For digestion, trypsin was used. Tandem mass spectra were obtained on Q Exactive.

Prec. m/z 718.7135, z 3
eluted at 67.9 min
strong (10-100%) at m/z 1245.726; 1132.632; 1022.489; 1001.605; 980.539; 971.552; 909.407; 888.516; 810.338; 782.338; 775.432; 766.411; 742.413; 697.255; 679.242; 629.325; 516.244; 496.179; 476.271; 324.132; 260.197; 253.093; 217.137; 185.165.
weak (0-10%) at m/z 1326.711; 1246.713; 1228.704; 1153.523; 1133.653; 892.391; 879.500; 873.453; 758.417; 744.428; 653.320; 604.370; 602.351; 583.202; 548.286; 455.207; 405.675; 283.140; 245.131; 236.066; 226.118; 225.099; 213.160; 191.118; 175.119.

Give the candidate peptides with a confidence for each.
DHAD[Carbamidomethyl]SNIVIMLIGNKTDLK
Confidence: 90%

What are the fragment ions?
b7 = 810.338, b6 = 697.255, b8 = 909.407, y7 = 775.432, b2 = 253.093, y8 = 888.516, b9 = 1022.489, b6-18 = 679.242, y2 = 260.197, y9 = 1001.605, y10 = 1132.632, b3 = 324.132, b4 = 496.179, y11 = 1245.726, internal-IV-28 = 185.165, internal-IM-28 = 217.137, y4 = 476.271, internal-IM = 245.131, internal-IV = 213.160, b8^2 = 455.207, y11-17 = 1228.704, b10 = 1153.523, b7^2 = 405.675, a2 = 225.099, y5 = 604.370

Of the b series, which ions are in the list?
b2, b3, b4, b6, b7, b8, b9 and b10.

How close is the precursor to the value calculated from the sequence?
The calculated m/z equals 718.7123; accordingly, the error equals +1.7 ppm.